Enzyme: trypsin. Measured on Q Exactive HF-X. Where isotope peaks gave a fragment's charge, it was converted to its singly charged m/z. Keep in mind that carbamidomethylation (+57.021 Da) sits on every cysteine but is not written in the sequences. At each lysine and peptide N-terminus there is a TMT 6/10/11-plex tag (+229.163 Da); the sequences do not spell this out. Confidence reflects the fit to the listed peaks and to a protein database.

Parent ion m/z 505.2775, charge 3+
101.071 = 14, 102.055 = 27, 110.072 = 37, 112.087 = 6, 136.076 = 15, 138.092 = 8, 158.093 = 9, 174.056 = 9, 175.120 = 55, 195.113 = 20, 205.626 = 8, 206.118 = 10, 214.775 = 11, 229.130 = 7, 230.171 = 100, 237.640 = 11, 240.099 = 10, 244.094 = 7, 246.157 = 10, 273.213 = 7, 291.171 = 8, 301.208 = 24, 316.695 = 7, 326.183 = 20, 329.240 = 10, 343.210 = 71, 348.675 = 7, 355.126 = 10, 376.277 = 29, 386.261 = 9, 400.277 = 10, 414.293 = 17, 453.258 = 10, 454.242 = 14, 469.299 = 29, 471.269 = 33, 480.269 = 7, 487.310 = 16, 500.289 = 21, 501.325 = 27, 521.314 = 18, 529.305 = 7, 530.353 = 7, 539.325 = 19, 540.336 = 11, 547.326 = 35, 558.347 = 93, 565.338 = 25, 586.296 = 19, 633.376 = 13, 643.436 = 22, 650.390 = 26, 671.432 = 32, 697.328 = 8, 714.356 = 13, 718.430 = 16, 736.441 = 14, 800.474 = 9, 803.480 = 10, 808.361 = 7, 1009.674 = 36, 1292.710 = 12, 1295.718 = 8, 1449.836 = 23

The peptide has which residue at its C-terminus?
R, that is, arginine.

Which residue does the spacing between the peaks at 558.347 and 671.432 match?
The gap amounts to 113.085; the matching residue is leucine or isoleucine (L/I) at residue mass 113.084.

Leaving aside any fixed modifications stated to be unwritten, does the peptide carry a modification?
No modification to report.

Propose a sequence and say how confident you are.
AISGLEQDQPAR
Estimated confidence: 99%

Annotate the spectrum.
101.071 -> immonium Q, 102.055 -> immonium E, 112.087 -> immonium R-NH3, 158.093 -> y_1-NH3, 175.120 -> y_1, 229.130 -> y_2-NH3, 230.171 -> intact tag, 246.157 -> y_2, 273.213 -> a_1, 301.208 -> b_1, 326.183 -> y_3-NH3, 343.210 -> y_3, 348.675 -> y_6-H2O 2+, 414.293 -> b_2, 453.258 -> y_4-H2O, 454.242 -> y_4-NH3, 471.269 -> y_4, 501.325 -> b_3, 530.353 -> a_4, 540.336 -> b_4-H2O, 558.347 -> b_4, 586.296 -> y_5, 643.436 -> a_5, 671.432 -> b_5, 697.328 -> y_6-NH3, 714.356 -> y_6, 800.474 -> b_6

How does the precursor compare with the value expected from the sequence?
The error is +0.5 ppm relative to the theoretical m/z of 505.2772.

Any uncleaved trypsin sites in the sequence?
Count: 0.

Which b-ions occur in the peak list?
b1, b2, b3, b4, b5 and b6.

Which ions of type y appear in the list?
y1, y2, y3, y4, y5 and y6.